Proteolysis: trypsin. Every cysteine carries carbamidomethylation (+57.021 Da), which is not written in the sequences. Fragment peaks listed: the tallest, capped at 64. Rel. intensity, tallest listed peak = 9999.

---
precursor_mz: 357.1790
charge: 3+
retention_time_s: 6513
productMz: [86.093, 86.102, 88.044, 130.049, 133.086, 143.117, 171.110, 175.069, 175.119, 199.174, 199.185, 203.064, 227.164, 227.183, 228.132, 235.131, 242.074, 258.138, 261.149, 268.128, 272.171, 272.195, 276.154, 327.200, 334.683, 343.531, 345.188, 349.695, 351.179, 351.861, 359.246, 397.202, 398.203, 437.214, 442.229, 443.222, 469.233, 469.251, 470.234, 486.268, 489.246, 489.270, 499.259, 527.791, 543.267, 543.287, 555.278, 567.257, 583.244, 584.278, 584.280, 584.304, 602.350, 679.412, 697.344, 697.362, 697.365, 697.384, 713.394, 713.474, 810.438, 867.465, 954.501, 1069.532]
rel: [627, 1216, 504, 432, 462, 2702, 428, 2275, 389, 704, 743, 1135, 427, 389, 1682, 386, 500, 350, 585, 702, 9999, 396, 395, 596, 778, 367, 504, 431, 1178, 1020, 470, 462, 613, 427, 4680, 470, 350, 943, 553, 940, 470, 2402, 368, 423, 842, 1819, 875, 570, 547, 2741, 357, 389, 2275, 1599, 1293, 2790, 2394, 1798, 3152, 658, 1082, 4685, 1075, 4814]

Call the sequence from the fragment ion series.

The precursor ion at m/z 357.1790 carries charge 3+, so its neutral mass is 1068.515 Da.

Here is the y series, read from the C-terminus and starting from water plus a proton (19.018):
y2 261.149: +242.131 = tentatively E + L/I, or K + N, order unknown
y3 398.203: +137.054 = H
y4 469.251: +71.048 = A
y5 584.278: +115.027 = D
y6 697.362: +113.084 = L/I
y7 810.438: +113.076 = L/I
y8 867.465: +57.027 = G
y9 954.501: +87.036 = S
Step from the last y ion to MH+: 115.02 = D

b-ion series, N-terminus onward, starting at 1.007 (a proton):
b2 203.064: +202.057 = tentatively D + S, order unknown
b(n) 486.268: +283.204 = an unresolved gap

Reading, N- to C-terminus: DSGLLDAH[gap 242.131] (unresolved stretches are given as masses). Read L as L or I.

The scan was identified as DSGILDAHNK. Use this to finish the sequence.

242.131 Da is NK, whose residues add up to 242.138.
The whole peptide comes to 1068.520 Da, against 1068.515 measured.

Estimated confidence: very strong
Assignments:
- y2, 261.149
- y3, 398.203
- y4, 469.251
- y4^2, 235.131
- y5, 584.278
- y6, 697.362
- y7, 810.438
- y8, 867.465
- y9, 954.501
- b2, 203.064
- b5, 486.268
- y5-17, 567.257
- y7-17^2, 397.202
- y9-17^2, 469.233
- b3-18, 242.074
- a2, 175.069
- precursor-18^3, 351.179
- precursor, 1069.532
- internal LDAH, 437.214